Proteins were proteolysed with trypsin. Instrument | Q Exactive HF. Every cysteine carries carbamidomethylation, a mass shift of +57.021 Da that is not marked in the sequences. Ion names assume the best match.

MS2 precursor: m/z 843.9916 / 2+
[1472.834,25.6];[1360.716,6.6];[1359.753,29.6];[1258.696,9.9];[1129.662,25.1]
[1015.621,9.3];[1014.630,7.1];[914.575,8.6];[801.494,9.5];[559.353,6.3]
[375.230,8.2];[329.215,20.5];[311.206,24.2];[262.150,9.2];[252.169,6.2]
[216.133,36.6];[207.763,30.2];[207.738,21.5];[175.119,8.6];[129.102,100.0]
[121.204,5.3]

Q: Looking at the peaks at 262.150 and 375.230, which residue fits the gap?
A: Measured gap 113.080 versus residue mass 113.084: a match to leucine or isoleucine (L/I).

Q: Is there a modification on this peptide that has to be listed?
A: No modification to report.

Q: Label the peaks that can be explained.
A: [(175.119, "y1"), (262.150, "y2"), (375.230, "y3"), (559.353, "y5"), (1014.630, "y9"), (216.133, "b2"), (329.215, "b3"), (311.206, "b3-H2O")]

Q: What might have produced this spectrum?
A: SKLTENTLQLAIISR
Reliability: very high, 99%

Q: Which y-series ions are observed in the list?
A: y1, y2, y3, y5 and y9.

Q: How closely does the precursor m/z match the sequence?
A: The deviation from the calculated m/z of 843.9911 is +0.6 ppm.

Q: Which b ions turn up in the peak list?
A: b2 and b3.

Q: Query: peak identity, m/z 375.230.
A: Peak m/z 375.230 -> y3: the last 3 residues (ISR), charge 1+.